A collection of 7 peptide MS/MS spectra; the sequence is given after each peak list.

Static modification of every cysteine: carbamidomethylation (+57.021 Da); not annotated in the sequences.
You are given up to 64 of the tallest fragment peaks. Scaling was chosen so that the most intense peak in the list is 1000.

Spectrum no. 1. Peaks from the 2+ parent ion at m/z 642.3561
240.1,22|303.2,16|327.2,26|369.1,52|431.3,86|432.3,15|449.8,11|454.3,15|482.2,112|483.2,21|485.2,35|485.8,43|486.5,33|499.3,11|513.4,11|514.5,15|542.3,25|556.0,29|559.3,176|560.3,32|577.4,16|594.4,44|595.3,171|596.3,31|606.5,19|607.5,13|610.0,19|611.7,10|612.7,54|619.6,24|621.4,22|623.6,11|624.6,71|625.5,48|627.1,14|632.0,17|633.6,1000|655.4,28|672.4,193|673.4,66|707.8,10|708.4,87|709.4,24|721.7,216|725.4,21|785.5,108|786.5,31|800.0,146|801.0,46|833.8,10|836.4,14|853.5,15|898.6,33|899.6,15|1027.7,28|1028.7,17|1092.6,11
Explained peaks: 633.6 (precursor-H2O++), 672.4 (y5), 559.3 (y4), 595.3 (b5-NH3), 482.2 (b4-NH3), 785.5 (y6), 708.4 (b6-NH3), 431.3 (y3), 673.4 (y5 isotope), 369.1 (b3-NH3), 594.4 (b5-H2O), 898.6 (y7), 560.3 (y4 isotope), 596.3 (b5-NH3 isotope), 786.5 (y6 isotope), 1027.7 (y8), 655.4 (y5-NH3), 542.3 (y4-NH3), 709.4 (b6-NH3 isotope), 240.1 (b2-NH3), 483.2 (b4-NH3 isotope), 725.4 (b6), 1028.7 (y8 isotope), 303.2 (y2), 432.3 (y3 isotope), 899.6 (y7 isotope), 853.5 (b7)
Top candidate: QQELLLQQQR (confidence 99%)
Molecular formula: C54H94N18O18
Precursor mass error: -1.3 ppm
Backbone bonds with an ion: 7 of 9
Protein match: ARID domain-containing protein (CHLRE_12g508050v5, A0A2K3D2T6)
Location: 1400-1409
Neutral mass: 1282.698 Da
Residues whose order the peaks leave open: Q9-R10

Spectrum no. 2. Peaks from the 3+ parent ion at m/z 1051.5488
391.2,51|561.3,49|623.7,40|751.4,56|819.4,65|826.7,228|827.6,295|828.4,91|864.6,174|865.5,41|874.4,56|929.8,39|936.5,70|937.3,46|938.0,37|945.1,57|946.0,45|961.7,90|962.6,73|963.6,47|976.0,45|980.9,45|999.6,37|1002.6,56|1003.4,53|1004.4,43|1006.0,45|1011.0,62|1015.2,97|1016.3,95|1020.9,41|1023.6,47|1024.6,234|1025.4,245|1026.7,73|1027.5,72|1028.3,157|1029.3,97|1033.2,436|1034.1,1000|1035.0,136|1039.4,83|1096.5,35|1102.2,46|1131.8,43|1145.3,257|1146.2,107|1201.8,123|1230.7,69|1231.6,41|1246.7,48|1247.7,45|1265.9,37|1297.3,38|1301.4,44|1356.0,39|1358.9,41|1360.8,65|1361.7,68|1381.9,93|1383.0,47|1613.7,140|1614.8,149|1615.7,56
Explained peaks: 1145.3 (y23++), 864.6 (b9), 1201.8 (y24++), 1381.9 (b29++), 961.7 (b10), 1230.7 (b13), 1361.7 (y14 isotope), 1360.8 (y14), 945.1 (b20-H2O++), 751.4 (b8), 874.4 (y8), 391.2 (y3), 561.3 (y5), 1246.7 (y12), 1247.7 (y12 isotope), 1301.4 (y26++), 865.5 (b9 isotope), 1231.6 (b13 isotope), 1265.9 (y25++), 1096.5 (y22++)
Top candidate: GGPQVLAQLPVAVNSFDVGGPFGADVVAVTDR (confidence 90%)
Molecular formula: C141H222N38O44
Precursor mass error: -1.8 ppm
Backbone bonds with an ion: 11 of 31
Protein match: Uncharacterized protein (CHLRE_02g090600v5, A0A2K3E172)
Location: 467-498
Neutral mass: 3151.625 Da
Residues whose order the peaks leave open: G1-L6, V11-V13, N14-V18, P21-A24, D25-V27, A28-V29, T30-R32

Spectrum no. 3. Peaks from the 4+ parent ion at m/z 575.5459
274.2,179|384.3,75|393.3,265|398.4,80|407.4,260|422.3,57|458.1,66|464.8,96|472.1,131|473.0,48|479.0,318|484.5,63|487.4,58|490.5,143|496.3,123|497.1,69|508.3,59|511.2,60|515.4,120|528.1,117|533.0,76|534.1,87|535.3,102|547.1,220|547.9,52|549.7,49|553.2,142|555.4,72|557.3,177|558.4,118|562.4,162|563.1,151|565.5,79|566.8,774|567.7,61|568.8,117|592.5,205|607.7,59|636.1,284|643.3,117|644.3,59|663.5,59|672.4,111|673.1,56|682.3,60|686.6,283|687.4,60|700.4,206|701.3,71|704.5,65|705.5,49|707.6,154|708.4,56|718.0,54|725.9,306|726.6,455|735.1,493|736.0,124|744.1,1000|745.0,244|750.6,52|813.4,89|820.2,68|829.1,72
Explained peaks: 744.1 (y14++), 479.0 (y9++), 636.1 (y12++), 686.6 (y13++), 407.4 (b7++), 700.4 (b6), 592.5 (y11++), 553.2 (y16+++), 496.3 (b4-H2O or y14+++), 515.4 (b9++), 643.3 (b5), 535.3 (y10++), 464.8 (b8++), 813.4 (b7), 534.1 (y15+++), 829.1 (y16++), 701.3 (b6 isotope), 682.3 (b6-H2O), 644.3 (b5 isotope)
Top candidate: ERDLEGIDTSNIITEGAGRPR (confidence 90%)
Molecular formula: C94H159N31O36
Precursor mass error: -0.8 ppm
Backbone bonds with an ion: 8 of 20
Protein match: DEK-C domain-containing protein (CHLRE_12g539750v5, A0A2K3D6Z9)
Location: 254-274
Neutral mass: 2298.154 Da
Residues whose order the peaks leave open: E1-E5, I13-R21

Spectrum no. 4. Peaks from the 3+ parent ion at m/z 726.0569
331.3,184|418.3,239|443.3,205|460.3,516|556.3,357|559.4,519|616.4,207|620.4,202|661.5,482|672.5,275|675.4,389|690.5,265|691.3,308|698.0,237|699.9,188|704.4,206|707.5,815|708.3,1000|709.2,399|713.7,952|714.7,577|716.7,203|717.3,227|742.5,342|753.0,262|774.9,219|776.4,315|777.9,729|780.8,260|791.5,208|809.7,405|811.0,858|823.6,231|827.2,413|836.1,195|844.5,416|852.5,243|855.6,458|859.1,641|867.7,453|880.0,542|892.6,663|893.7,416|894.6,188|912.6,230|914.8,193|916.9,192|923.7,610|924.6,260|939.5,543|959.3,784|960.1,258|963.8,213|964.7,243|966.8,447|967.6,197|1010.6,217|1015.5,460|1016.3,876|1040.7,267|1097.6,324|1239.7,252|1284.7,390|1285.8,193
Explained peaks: 811.0 (y16++), 959.3 (b19++), 892.6 (y8), 859.1 (b17++), 923.7 (b18++), 559.4 (y5), 460.3 (y4), 661.5 (y13++), 1015.5 (b20++), 855.6 (b8), 867.7 (y17++), 966.8 (y19++), 893.7 (y8 isotope), 809.7 (b16++), 1284.7 (b13), 556.3 (b5), 742.5 (b7), 672.5 (y6), 1040.7 (b11), 753.0 (b15++), 912.6 (b9), 443.3 (b4), 1285.8 (b13 isotope), 914.8 (b18-H2O++), 916.9 (y18++), 331.3 (y3)
Top candidate: MIVVLGELGGADEYGLVEAIK (confidence 99%)
Molecular formula: C98H162N22O31S
Precursor mass error: -0.4 ppm
Backbone bonds with an ion: 15 of 20
Protein match: ATP citrate synthase (CHLRE_02g088600v5, A0A2K3E135)
Location: 225-245
Neutral mass: 2175.149 Da
Residues whose order the peaks leave open: M1-I2, G6-E7, G10-A11, D12-E13, Y14-G15

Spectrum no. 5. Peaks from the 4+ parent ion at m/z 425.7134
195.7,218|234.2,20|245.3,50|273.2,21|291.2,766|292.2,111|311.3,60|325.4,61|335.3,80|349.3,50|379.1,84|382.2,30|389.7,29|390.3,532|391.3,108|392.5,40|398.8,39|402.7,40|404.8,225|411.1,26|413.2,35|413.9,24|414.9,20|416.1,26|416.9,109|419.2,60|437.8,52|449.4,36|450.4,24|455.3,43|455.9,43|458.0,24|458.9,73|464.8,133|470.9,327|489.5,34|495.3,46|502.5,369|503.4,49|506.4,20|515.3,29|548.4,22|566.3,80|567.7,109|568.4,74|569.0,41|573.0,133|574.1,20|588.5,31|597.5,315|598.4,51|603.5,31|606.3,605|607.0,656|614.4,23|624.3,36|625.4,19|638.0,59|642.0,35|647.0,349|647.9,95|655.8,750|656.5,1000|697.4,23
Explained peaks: 291.2 (y3), 655.8 (b12++), 606.3 (b11++), 390.3 (y4), 502.5 (y10++), 647.0 (b12-H2O++), 470.9 (b13+++), 597.5 (b11-H2O++), 404.8 (b11+++), 195.7 (y4++), 567.7 (y11++), 391.3 (y4 isotope), 379.1 (y11+++), 566.3 (b5), 495.3 (b4), 697.4 (b6), 234.2 (y2)
Top candidate: EHVEAMSKPSDVVGSK (confidence 99%)
Molecular formula: C71H118N20O26S
Precursor mass error: -0.1 ppm
Backbone bonds with an ion: 7 of 15
Protein match: Glutamyl-tRNA reductase (HemA, Q9FPR7)
Location: 344-359
Neutral mass: 1698.824 Da
Residues whose order the peaks leave open: E1-E4, S7-D11, S15-K16

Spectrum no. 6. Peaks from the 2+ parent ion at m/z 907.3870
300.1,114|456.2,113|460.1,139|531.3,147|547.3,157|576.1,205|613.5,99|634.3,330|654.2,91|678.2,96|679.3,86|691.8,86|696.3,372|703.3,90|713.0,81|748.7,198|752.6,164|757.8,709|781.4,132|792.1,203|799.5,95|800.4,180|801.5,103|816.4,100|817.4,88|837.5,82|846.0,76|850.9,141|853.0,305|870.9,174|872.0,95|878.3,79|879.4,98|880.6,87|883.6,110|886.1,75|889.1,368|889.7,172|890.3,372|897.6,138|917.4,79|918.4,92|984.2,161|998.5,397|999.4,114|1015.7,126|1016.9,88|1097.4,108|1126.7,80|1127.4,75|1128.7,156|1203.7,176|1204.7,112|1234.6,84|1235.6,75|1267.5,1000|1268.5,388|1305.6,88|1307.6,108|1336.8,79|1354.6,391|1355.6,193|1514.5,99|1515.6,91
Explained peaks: 1267.5 (y11), 757.8 (y13++), 998.5 (y8), 1354.6 (y12), 1268.5 (y11 isotope), 634.3 (y11++), 1355.6 (y12 isotope), 547.3 (b4), 531.3 (y4), 850.9 (y14++), 460.1 (b3), 781.4 (y6), 999.4 (y8 isotope), 300.1 (b2), 816.4 (b7), 1514.5 (y13), 1515.6 (y13 isotope)
Top candidate: LWCSPGDGCSYQVER (confidence 99%)
Molecular formula: C76H112N22O26S2
Precursor mass error: +1.9 ppm
Backbone bonds with an ion: 7 of 14
Protein match: Uncharacterized protein (CHLRE_03g182600v5, A8JH69)
Location: 114-128
Neutral mass: 1812.759 Da
Residues whose order the peaks leave open: P5-D7, G8-C9, S10-Y11, Q12-R15

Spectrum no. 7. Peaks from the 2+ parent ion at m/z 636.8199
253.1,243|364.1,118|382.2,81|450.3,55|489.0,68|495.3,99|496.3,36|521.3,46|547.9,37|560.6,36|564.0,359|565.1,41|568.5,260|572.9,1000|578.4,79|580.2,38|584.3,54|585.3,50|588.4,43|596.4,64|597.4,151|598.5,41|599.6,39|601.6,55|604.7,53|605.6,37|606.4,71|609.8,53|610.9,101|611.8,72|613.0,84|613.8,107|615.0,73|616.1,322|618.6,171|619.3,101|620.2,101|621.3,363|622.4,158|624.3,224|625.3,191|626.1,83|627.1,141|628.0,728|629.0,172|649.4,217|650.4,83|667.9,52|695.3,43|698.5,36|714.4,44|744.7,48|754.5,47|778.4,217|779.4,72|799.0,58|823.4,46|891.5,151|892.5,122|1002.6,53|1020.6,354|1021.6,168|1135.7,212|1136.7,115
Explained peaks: 628.0 (precursor-H2O++), 564.0 (b9++), 1020.6 (y8), 568.5 (y9++), 253.1 (b2), 624.3 (b5), 649.4 (y5), 778.4 (y6), 1135.7 (y9), 1021.6 (y8 isotope), 891.5 (y7), 364.1 (b3-H2O), 1136.7 (y9 isotope), 495.3 (b4), 650.4 (y5 isotope), 382.2 (b3), 578.4 (y4), 779.4 (y6 isotope), 606.4 (b5-H2O), 450.3 (y3), 1002.6 (y8-H2O), 823.4 (b7), 695.3 (b6), 496.3 (b4 isotope)
Top candidate: HDELEAQFRK (confidence 99%)
Molecular formula: C55H85N17O18
Precursor mass error: -0.5 ppm
Backbone bonds with an ion: 8 of 9
Protein match: Uncharacterized protein (CHLRE_09g416350v5, A8J513)
Location: 48-57
Neutral mass: 1271.625 Da
Residues whose order the peaks leave open: F8-R9

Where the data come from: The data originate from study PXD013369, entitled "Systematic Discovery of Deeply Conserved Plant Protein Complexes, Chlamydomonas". Sample: Chlamydomonas reinhardtii. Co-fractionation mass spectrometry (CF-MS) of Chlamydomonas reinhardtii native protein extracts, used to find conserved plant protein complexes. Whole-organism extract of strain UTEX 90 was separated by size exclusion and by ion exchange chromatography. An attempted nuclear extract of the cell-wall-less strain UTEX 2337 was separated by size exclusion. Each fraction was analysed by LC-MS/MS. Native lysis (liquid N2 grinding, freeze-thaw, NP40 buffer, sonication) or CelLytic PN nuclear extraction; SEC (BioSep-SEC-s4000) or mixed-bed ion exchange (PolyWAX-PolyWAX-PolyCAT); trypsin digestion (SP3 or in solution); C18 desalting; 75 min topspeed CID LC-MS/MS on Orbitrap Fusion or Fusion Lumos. Cleavage enzyme: trypsin. MS2 resolution: low (0.5 m/z tolerance).